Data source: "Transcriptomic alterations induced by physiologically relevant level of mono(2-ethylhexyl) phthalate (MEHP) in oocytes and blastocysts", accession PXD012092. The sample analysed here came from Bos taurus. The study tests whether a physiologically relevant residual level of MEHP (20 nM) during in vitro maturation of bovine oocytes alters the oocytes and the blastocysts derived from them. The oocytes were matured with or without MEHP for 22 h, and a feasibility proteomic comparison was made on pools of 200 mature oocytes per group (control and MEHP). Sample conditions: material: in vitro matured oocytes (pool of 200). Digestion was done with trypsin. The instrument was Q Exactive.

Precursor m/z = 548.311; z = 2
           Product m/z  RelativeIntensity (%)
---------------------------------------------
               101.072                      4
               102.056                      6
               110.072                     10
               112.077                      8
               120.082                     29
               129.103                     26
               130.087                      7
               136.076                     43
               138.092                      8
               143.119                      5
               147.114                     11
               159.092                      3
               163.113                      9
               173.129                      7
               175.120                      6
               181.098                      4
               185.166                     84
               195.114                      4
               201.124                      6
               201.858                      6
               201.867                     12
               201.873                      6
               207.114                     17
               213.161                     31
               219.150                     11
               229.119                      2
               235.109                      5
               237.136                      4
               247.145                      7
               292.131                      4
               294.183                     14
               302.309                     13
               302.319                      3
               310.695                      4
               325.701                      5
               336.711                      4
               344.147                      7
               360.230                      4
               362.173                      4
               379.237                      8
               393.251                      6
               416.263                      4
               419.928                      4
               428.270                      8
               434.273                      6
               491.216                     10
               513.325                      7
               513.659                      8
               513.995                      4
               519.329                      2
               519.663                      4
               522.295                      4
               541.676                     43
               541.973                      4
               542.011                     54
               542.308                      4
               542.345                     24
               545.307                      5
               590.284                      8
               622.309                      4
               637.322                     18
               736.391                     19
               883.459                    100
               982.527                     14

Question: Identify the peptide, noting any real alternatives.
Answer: IVFVDEVFK - 0.99

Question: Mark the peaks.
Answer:
  102.056 immonium E
  120.082 immonium F
  129.103 y1-H2O
  130.087 y1-NH3
  147.114 y1
  185.166 a2
  201.124 EV-CO internal
  213.161 b2
  219.150 VF-CO internal
  229.119 EV internal
  247.145 VF internal
  294.183 y2
  344.147 VDE internal
  360.230 b3
  362.173 FVD internal
  393.251 y3
  491.216 FVDE internal
  522.295 y4
  637.322 y5
  736.391 y6
  883.459 y7
  982.527 y8

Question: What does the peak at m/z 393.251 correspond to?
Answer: The ion at m/z 393.251 is y3, corresponding to the last 3 residues (VFK), charge 1+.